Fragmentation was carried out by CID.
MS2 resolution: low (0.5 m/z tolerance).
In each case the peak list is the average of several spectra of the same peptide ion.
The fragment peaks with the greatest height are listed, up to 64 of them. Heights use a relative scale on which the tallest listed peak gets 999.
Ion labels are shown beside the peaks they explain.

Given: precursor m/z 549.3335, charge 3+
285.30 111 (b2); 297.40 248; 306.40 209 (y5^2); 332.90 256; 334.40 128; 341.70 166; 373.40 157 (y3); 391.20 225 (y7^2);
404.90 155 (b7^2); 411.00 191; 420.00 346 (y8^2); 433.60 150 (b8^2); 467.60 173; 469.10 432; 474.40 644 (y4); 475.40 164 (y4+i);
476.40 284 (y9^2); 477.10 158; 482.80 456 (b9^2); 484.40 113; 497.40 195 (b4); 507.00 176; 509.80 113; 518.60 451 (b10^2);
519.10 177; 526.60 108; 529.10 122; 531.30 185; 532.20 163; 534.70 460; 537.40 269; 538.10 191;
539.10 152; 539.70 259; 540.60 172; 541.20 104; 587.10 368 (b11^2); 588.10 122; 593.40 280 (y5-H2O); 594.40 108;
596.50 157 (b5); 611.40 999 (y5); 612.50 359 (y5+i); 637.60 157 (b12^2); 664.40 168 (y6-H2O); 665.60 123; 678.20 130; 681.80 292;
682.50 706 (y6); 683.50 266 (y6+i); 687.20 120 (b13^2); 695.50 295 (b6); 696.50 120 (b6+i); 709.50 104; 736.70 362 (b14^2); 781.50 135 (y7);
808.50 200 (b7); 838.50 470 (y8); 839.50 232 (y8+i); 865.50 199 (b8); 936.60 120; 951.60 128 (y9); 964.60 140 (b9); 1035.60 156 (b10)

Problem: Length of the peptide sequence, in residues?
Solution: Its length is 15 residues.

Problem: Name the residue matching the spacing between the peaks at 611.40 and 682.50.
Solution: That is a gap of 71.10, so it matches alanine (A) (residue mass 71.04).

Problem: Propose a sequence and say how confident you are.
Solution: KRPDVVLGVAHTVVR
Posterior probability: 0.99
Next best: none close